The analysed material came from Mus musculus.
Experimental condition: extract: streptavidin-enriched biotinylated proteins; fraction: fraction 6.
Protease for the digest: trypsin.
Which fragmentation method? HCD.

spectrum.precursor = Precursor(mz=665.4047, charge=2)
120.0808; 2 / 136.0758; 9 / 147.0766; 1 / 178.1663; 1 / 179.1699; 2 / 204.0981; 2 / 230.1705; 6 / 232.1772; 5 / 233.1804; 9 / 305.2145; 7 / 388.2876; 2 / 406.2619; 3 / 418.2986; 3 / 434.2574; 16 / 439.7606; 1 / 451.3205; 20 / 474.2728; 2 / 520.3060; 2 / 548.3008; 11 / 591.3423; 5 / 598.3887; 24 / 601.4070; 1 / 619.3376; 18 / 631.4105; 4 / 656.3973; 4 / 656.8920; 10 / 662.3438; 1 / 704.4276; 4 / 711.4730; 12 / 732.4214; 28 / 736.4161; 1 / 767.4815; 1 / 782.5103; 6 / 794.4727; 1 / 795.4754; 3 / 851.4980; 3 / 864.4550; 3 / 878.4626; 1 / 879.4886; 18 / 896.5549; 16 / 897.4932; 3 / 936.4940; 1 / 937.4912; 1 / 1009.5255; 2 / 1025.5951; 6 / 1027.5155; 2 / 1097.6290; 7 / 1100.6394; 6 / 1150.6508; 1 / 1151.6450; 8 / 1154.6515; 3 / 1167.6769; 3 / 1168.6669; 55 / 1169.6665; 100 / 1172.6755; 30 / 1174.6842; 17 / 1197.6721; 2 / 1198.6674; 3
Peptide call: [TMTpro]-DAGALFK[TMTpro] (confidence 0.80) or another sequence or form (confidence 0.20)
Peak labels:
ion	m/z
y1	451.3205
y2	598.3887
y3	711.4730
y4	782.5103
b3	548.3008
b4	619.3376
b5	732.4214
b6	879.4886
a3	520.3060
a4	591.3423
a5	704.4276
a6	851.4980
p-H2O++	656.3973
p-NH3++	656.8920
imm(F)	120.0808
tag ion	305.2145